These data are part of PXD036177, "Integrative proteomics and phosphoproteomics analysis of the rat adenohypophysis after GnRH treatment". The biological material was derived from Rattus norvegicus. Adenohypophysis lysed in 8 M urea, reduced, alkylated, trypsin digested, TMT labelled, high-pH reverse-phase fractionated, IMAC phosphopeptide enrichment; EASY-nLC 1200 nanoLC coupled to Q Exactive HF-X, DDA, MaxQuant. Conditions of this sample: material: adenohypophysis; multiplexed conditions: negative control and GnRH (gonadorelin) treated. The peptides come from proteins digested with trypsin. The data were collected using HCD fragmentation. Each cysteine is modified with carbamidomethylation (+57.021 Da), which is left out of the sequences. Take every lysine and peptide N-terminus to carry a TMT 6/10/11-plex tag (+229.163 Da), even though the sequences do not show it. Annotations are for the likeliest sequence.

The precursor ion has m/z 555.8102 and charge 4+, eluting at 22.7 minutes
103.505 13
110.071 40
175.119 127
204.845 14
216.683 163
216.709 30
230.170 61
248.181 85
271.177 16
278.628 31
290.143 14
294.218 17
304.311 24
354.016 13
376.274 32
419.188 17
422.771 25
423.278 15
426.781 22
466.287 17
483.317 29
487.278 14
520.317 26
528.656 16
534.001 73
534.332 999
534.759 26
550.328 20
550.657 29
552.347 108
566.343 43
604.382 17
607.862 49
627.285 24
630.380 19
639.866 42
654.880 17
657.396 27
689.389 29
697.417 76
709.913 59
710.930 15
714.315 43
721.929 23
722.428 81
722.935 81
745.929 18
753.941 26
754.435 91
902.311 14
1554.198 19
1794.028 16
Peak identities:
  175.12 y1 +R
  290.14 y2 +D
  419.19 y3 +E
  278.63 y4^2+ +H
  627.29 y5 +A
  714.32 y6 +S
  294.22 b1^2+ +K
  426.78 b3^2+ +HQ
  483.32 b4^2+ +L
  604.38 b6^2+ +LE
  697.42 b8^2+ +AD
  110.07 imm(H)
  230.17 tag ion
Suggested sequence: KHQLLEADISAHEDR, probability 99%
Mods: only the fixed ones; Formula: C90[13C]8H160N26[15N]2O30; Explained intensity: 18%; Cleavages seen: 11 of 14; Observed mass: 2219.212 Da